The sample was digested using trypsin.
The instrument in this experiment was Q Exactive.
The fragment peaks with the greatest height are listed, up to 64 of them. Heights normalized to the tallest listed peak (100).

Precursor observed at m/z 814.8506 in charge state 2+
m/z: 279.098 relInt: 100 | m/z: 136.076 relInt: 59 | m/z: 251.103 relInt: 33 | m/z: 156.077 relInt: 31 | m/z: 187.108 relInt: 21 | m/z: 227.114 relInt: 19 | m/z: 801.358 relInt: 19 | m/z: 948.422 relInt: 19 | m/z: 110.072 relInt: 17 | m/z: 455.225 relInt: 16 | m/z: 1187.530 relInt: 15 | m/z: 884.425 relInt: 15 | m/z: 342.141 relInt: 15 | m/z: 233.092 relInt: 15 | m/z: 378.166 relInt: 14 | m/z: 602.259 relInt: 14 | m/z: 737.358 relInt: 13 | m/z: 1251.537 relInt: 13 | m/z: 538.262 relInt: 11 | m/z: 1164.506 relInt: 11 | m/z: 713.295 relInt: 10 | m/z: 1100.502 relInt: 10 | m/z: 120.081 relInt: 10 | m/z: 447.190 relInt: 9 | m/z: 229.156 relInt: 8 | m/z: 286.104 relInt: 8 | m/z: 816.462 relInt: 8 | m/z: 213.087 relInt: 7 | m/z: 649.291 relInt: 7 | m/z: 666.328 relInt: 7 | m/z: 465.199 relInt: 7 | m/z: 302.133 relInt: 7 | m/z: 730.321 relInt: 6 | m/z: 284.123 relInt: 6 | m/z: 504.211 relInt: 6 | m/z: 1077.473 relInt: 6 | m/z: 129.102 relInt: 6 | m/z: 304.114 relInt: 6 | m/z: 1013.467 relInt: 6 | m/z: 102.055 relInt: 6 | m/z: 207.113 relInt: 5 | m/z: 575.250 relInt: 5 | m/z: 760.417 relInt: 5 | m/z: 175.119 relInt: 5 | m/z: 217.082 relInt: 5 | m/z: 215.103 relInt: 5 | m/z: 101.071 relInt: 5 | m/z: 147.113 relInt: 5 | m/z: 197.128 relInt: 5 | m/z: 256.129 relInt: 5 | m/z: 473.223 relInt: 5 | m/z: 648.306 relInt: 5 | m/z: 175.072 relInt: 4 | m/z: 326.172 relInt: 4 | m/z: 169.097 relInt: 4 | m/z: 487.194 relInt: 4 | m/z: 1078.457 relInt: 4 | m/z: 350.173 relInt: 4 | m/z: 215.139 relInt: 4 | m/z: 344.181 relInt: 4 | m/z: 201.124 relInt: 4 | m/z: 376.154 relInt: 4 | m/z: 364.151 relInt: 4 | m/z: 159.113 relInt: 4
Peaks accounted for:
156.077  y1 +H
227.114  y2 +A
342.141  y3 +D
455.225  y4 +L
602.259  y5 +M[+15.9949]
730.321  y6 +Q
801.358  y7 +A
948.422  y8 +F
1077.473  y9 +E
1164.506  y10 +S
1251.537  y11 +S
279.098  b2 +YD
378.166  b3 +V
465.199  b4 +S
538.262  y5-CH4SO
713.295  y6-NH3
737.358  y7-CH4SO
884.425  y8-CH4SO
1013.467  y9-CH4SO
1100.502  y10-CH4SO
1187.530  y11-CH4SO
447.190  b4-H2O
251.103  a2
350.173  a3
159.113  int. VS-CO
169.097  int. VS-H2O
175.072  int. SS
187.108  int. VS
215.103  int. DV
217.082  int. SE
284.123  int. DVS-H2O
286.104  int. SSE-H2O
302.133  int. DVS
304.114  int. SSE
364.151  int. SEF
376.154  int. M[+15.9949]LD
504.211  int. QM[+15.9949]LD
101.071  imm Q
102.055  imm E
110.072  imm H
120.081  imm F
136.076  imm Y
Call: YDVSSEFAQM[+15.9949]LDAH (near certain, 99%)
Elemental formula: C70H101N17O26S
Precursor mass error: +2.6 ppm
Bonds covered: 12 of 13
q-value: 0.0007
Peptide ends: one end was not made by the enzyme
Order not fixed by the main ion series: Y1-D2